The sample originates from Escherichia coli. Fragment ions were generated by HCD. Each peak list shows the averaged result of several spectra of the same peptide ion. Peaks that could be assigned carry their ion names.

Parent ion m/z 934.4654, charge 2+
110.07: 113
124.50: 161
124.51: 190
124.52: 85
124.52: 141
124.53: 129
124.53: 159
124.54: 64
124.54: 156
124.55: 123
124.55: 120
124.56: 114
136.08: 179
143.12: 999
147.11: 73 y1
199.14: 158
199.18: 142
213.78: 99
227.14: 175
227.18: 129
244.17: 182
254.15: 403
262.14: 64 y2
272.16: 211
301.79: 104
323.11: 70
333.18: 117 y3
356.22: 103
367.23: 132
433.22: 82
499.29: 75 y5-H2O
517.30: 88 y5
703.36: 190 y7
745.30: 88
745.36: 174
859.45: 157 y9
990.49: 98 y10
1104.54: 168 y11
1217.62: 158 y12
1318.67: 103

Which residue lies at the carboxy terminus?
That is lysine (K).

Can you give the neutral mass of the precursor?
Evaluating 2 × (m/z − 1.00728) gives 1866.916 Da.

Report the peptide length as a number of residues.
The peptide has 17 residues.

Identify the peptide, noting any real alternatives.
* VEKIT(ph)LNMGVGEAIADK - 99%

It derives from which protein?
Large ribosomal subunit protein uL5 (rplE, P62399), residues 31 to 47.

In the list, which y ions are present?
y1, y2, y3, y5, y7, y9, y10, y11 and y12.

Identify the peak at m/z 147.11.
At m/z 147.11 the ion is y1, which denotes the last residue (K), charge 1+.